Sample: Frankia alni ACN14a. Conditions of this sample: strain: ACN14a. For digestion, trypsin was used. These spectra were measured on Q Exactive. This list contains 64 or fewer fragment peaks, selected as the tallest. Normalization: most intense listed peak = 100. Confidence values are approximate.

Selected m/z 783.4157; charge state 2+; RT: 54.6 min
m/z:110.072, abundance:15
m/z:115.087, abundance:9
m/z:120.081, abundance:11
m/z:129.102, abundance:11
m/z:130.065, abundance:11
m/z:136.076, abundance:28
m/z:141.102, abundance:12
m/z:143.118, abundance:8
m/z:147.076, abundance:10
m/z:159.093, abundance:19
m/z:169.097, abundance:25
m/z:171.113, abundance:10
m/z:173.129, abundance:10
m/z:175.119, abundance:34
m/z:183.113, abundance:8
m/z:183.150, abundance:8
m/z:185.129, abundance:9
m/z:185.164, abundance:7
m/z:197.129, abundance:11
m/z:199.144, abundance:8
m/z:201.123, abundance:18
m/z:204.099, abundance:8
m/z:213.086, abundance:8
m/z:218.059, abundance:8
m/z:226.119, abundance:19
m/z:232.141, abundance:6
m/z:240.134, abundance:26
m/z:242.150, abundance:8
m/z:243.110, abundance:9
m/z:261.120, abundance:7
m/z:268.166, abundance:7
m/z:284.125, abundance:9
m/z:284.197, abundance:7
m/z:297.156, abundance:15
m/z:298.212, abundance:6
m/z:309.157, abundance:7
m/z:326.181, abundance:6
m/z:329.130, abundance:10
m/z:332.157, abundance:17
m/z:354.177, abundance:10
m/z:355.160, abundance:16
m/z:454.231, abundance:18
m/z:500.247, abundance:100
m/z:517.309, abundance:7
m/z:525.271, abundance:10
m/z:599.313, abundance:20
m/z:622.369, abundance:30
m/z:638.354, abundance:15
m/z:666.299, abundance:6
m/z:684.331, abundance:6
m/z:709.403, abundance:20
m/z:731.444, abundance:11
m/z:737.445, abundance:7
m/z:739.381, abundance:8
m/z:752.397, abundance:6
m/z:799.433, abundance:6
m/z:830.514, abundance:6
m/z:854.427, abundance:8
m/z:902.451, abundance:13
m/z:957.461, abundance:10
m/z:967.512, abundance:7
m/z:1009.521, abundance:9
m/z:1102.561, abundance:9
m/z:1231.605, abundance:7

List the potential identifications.
VTEPDAAVALVPAAGGGA
Match confidence: almost certain, 99%
Lower-ranked matches: none found

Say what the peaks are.
147.076 → y2
173.129 → a2
183.113 → b2-H2O
201.123 → b2
204.099 → y3
240.134 → PAA internal
242.150 → AAV internal
243.110 → y4-H2O
261.120 → y4
268.166 → VPA internal
284.125 → PDA internal
284.197 → VAL internal
297.156 → PAAG internal
332.157 → y5
354.177 → PAAGG internal
355.160 → PDAA internal
454.231 → PDAAV internal
500.247 → y7
525.271 → PDAAVA internal
599.313 → y8
854.427 → b9
967.512 → b10
Another precursor seems to contribute: C[Carbamidomethyl]GLTPQYEGLESIYQELHGR/3 at m/z 784.04, with y1 175.119, b2 218.059, y2 232.141, y6 739.381, y7 902.451, y9 1102.561, y10 1231.605